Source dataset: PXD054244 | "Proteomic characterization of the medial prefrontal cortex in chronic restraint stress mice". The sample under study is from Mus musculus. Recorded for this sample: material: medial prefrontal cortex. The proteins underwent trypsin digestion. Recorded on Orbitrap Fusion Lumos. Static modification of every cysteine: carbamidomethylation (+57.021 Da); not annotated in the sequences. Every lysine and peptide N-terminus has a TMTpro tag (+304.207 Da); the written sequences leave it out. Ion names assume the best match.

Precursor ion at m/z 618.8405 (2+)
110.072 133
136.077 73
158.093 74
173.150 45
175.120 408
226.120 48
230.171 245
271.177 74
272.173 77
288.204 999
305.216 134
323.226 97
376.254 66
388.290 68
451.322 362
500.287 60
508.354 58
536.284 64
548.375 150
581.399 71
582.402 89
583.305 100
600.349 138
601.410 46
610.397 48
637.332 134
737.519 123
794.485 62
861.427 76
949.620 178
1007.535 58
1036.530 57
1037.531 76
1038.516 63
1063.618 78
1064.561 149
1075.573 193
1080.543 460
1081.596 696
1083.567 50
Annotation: 158.093 (y1-NH3); 175.120 (y1); 226.120 (internal PGA); 271.177 (y2-NH3); 288.204 (y2); 305.216 (intact tag); 376.254 (b1); 536.284 (b2); 600.349 (y6); 637.332 (b3); 861.427 (y8)
Match: ACTPGASLR 99%
PTMs: only the fixed ones; Formula: C45[13C]7H90N14[15N]2O16S; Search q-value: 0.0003; From protein: Neurofibromin (Nf1, Q04690); Protein positions: 653-661; Order taken from the database: P4-S7